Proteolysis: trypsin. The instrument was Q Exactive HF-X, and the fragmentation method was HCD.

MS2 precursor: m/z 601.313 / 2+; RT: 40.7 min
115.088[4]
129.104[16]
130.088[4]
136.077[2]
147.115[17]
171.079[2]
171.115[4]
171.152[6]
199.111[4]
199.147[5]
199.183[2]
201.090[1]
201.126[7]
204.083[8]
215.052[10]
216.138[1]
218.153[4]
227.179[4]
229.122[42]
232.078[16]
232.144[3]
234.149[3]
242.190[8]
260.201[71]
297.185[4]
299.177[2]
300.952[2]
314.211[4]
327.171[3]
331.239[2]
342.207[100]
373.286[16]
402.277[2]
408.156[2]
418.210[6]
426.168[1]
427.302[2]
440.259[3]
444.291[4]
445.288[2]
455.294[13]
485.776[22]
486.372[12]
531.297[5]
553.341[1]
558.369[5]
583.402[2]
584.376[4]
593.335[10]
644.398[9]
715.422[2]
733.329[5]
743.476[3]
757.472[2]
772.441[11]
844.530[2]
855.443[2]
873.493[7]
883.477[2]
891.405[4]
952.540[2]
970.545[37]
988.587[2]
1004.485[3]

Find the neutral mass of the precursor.
In daltons, 1200.611, from (m/z − 1.00728) × 2.

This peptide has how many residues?
Residues: 12.

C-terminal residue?
Arginine (R)

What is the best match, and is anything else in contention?
AC[+57.0215]PTGALLGEGR - 0.99

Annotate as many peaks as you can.
204.083 a2
232.078 b2
232.144 y2
327.171 internal PTGA
418.210 y4
440.259 internal PTGAL
485.776 y10++
531.297 y5
553.341 internal PTGALL
715.422 y7
772.441 y8
873.493 y9
952.540 y10-H2O
970.545 y10